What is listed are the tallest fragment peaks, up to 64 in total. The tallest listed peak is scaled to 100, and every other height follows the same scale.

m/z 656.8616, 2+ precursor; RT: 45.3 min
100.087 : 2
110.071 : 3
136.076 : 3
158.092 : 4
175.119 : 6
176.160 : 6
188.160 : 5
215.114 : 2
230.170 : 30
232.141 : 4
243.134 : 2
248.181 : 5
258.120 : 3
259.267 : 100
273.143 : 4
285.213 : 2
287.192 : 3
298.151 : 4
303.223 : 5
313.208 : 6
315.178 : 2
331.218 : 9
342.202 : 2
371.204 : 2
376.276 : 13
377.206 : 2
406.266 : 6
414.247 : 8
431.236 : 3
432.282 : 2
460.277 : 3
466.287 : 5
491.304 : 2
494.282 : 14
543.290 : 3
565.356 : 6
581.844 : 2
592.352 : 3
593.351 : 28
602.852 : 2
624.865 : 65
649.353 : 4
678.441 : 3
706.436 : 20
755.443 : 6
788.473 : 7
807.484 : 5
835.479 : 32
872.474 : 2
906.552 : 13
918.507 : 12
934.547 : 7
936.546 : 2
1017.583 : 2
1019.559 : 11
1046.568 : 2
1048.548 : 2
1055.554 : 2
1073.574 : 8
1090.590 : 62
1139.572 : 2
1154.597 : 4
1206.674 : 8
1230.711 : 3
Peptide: [+229.1629]-TYVIEVM[+15.9949]GR (secure, 99%)
Modifications: a TMT 6/10/11-plex tag on the N-terminus and oxidation on M7; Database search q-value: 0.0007; Protein's organism: Bacillus subtilis; Stretches of unproven order: none
Identified fragments:
- p-64^2, 624.865
- b5, 835.479
- cleaved tag, 230.170
- b3, 593.351
- b4, 706.436
- b2, 494.282
- a6, 906.552
- y8-64, 918.507
- b1, 331.218
- y4-64, 414.247
- b6, 934.547
- y1, 175.119
- y7-64, 755.443
- a3, 565.356
- a5, 807.484
- a2, 466.287
- a1, 303.223
- y1-17, 158.092
- y2, 232.141
- a4, 678.441
- imm. Y, 136.076
- y5-64, 543.290
- b7-64, 1017.583
- y2-17, 215.114
- y3-64, 315.178
- int VIE, 342.202

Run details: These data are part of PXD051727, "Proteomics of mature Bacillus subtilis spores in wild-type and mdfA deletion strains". The sample is from Bacillus subtilis PY79. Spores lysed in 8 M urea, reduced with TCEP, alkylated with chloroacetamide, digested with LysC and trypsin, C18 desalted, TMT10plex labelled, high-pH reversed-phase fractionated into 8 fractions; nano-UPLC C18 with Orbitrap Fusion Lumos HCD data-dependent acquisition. Conditions of this sample: strain: PY79; material: mature spores; extract: high pH reversed-phase peptide fraction; fraction: 5. Cleavage enzyme: trypsin.